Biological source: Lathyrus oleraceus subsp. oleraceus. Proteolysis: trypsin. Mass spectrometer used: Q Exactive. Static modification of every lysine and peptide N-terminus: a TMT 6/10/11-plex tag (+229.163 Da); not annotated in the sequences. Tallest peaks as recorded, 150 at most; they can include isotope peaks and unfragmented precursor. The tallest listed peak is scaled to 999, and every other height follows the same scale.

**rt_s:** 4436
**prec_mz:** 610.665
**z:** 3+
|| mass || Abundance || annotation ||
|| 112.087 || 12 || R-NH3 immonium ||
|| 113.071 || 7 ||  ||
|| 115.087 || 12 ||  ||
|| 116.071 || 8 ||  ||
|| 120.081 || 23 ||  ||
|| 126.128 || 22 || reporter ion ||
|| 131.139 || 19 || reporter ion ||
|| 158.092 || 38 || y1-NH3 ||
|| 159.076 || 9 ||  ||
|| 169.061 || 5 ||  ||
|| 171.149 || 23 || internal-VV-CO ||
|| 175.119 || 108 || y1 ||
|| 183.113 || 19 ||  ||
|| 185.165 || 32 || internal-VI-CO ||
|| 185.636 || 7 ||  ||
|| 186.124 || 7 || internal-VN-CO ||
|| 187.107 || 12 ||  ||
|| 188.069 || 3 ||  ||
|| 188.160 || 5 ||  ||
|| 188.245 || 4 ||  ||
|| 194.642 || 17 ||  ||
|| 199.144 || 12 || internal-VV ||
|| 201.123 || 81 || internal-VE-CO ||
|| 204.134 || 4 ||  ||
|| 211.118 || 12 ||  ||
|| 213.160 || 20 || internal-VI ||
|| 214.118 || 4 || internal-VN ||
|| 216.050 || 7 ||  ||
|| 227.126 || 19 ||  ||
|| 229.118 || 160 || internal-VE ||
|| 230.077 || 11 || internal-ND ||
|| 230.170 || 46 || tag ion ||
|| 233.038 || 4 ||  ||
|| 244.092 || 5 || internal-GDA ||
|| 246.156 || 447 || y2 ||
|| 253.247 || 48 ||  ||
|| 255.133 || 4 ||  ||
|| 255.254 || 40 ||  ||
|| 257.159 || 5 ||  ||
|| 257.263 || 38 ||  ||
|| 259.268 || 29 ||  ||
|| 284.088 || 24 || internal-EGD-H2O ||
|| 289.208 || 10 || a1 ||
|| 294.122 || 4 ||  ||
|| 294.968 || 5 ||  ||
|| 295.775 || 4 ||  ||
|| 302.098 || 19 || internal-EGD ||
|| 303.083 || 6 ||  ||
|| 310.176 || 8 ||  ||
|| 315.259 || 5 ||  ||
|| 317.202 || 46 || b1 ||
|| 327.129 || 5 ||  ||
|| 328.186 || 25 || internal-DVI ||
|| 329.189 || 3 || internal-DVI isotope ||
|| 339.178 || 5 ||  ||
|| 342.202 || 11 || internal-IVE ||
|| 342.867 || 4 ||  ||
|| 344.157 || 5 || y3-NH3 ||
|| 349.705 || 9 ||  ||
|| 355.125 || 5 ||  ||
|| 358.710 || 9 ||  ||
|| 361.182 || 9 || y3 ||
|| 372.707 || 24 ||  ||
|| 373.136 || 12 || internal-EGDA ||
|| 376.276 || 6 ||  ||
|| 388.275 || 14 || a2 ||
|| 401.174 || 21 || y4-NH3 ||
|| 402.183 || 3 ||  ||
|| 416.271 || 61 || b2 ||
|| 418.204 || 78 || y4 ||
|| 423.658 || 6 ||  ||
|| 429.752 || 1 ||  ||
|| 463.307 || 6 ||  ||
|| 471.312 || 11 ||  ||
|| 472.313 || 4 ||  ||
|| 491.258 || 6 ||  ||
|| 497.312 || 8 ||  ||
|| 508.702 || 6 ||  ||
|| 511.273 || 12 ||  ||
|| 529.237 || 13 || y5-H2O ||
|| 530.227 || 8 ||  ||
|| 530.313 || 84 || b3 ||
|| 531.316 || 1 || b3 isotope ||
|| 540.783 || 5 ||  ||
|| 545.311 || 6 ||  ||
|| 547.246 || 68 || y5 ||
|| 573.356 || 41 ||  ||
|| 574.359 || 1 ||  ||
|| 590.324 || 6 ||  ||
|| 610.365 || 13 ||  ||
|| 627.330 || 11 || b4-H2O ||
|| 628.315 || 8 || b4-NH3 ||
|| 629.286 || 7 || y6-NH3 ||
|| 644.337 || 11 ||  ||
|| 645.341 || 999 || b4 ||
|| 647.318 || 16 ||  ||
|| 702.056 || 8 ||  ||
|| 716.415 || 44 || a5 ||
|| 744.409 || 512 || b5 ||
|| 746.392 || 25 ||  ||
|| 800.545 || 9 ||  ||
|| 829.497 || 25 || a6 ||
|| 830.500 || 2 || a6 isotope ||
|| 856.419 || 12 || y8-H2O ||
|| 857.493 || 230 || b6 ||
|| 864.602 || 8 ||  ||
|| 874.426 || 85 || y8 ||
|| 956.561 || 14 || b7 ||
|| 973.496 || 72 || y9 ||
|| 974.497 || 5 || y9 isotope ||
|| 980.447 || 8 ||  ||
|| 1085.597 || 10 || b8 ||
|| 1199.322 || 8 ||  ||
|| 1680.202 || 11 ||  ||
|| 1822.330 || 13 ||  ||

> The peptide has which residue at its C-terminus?
Arginine, i.e. R.

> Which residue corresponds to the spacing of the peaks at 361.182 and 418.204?
Between the peaks lies a gap of 57.022, matching glycine (G), for which the residue mass is 57.021.

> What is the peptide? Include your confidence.
  SVNDVIVEVVEGDAR (99%)

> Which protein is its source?
UspA domain-containing protein (KIW84_064518, A0A9D4WBX2, Pisum sativum), residues 99 to 113.

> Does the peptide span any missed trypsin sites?
No missed cleavages.